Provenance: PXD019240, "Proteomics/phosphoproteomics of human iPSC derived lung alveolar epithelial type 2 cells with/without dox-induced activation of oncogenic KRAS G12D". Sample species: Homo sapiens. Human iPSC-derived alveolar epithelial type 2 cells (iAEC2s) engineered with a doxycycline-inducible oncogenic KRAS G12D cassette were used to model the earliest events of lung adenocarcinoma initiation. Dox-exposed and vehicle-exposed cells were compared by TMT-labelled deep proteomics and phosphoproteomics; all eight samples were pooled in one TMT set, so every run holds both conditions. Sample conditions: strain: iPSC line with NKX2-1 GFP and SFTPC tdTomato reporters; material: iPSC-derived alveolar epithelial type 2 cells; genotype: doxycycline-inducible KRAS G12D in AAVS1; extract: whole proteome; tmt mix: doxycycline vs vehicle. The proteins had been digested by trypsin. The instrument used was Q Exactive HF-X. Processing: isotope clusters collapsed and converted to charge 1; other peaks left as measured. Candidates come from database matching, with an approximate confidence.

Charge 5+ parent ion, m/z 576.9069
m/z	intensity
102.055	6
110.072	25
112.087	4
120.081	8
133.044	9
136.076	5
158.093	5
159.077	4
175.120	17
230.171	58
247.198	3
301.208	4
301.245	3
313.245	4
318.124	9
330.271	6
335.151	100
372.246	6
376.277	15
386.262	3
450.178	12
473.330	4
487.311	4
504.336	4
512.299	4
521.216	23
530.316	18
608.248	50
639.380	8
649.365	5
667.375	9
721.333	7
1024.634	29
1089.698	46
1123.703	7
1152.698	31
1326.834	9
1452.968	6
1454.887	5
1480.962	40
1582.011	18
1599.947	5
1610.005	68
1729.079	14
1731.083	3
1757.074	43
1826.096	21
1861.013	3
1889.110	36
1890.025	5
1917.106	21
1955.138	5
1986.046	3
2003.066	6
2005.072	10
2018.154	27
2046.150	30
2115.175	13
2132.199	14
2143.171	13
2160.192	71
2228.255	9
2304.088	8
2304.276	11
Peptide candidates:
1. (tmt)-AAASHK(tmt)VK(tmt)EFC(cam)ENLSADC(cam)R | 99%
Mods: a TMT 6/10/11-plex tag on the N-terminus, a TMT 6/10/11-plex tag on K6, a TMT 6/10/11-plex tag on K8, carbamidomethylation on C11 and carbamidomethylation on C18
Elemental formula: C114[13C]12H205N32[15N]3O37S2
Calculated monoisotopic mass: 2879.4991 Da
Precursor error: -0.3 ppm
Matched intensity: 77%
Bond coverage: 17 of 18
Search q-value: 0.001
Protein match: Serine/threonine-protein phosphatase 2A 65 kDa regulatory subunit A alpha isoform (PPP2R1A, P30153)
Observed mass: 2879.498 Da
Marked peaks:
102.055	6	Imm-E
110.072	25	Imm-H
112.087	4	Imm-R-NH3
120.081	8	Imm-F
133.044	9	Imm-C(cam)
136.076	5	unassigned
158.093	5	y1-NH3
159.077	4	int(AS)
175.120	17	y1
230.171	58	cleaved tag
247.198	3	unassigned
301.208	4	b1
301.245	3	unassigned
313.245	4	unassigned
318.124	9	y2-NH3
330.271	6	unassigned
335.151	100	y2
372.246	6	b2
376.277	15	unassigned
386.262	3	unassigned
450.178	12	y3
473.330	4	unassigned
487.311	4	int(K(tmt)E)
504.336	4	unassigned
512.299	4	unassigned
521.216	23	y4
530.316	18	b4
608.248	50	y5
639.380	8	a5
649.365	5	b5-H2O
667.375	9	b5
721.333	7	y6
1024.634	29	b6
1089.698	46	unassigned
1123.703	7	b7
1152.698	31	unassigned
1326.834	9	unassigned
1452.968	6	a8
1454.887	5	unassigned
1480.962	40	b8
1582.011	18	a9
1599.947	5	unassigned
1610.005	68	b9
1729.079	14	a10
1731.083	3	unassigned
1757.074	43	b10
1826.096	21	unassigned
1861.013	3	unassigned
1889.110	36	a11
1890.025	5	unassigned
1917.106	21	b11
1955.138	5	unassigned
1986.046	3	unassigned
2003.066	6	unassigned
2005.072	10	unassigned
2018.154	27	a12
2046.150	30	b12
2115.175	13	unassigned
2132.199	14	a13
2143.171	13	b13-NH3
2160.192	71	b13
2228.255	9	unassigned
2304.088	8	unassigned
2304.276	11	unassigned